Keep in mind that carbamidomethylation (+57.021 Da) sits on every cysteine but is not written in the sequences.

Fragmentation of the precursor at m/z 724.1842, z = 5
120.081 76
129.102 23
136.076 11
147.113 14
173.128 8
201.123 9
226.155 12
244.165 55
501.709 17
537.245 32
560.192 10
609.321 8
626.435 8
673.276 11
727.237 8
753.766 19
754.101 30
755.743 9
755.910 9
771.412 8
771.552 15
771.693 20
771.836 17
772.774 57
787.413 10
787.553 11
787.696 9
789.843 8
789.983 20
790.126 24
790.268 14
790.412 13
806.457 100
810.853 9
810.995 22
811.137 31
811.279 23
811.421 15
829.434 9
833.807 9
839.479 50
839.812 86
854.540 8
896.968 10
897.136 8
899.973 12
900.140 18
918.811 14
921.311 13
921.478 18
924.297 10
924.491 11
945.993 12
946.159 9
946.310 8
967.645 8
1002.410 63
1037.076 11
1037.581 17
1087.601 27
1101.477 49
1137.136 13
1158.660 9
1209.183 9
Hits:
1) FCDHIGTGGGVVTGPDLYRVSGKFELLDRILPK (prob. 90%)
Calculated monoisotopic mass: 3615.8872 Da | Precursor mass error: -0.7 ppm | From protein: ATP-dependent helicase brm (LOC113492515, A0A7E5VBY5) | Species: Trichoplusia ni | Neutral mass: 3615.885 Da | Order taken from the database: F1-H4, G6-G10, P15-L26, L27-D28, R29-L31
Peak annotations:
120.08 → F immonium
129.10 → y1-H2O
136.08 → Y immonium
147.11 → y1
173.13 → internal-VT-CO
201.12 → internal-VT
226.16 → y2-H2O
244.17 → y2
501.71 → b10(2+)
560.19 → b4
626.44 → y5
673.28 → b5
753.77 → y19(3+)
754.10 → y19(3+) M+1
772.77 → y20(3+)
806.46 → y21(3+)
839.48 → y22(3+)
839.81 → y22(3+) M+1
854.54 → y7
1002.41 → b10
1101.48 → b11
1158.66 → y20(2+)
1209.18 → y21(2+)

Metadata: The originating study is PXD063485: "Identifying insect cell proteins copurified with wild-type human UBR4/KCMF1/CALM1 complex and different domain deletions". Sample: Trichoplusia ni. Conditions of this sample: strain: High Five cells; material: purified recombinant human UBR4/KCMF1/CALM1 complex with copurified insect proteins; extract: HisTrap affinity and size-exclusion purification. Proteolysis was carried out with trypsin. Which instrument and fragmentation? Orbitrap Exploris 480 and HCD.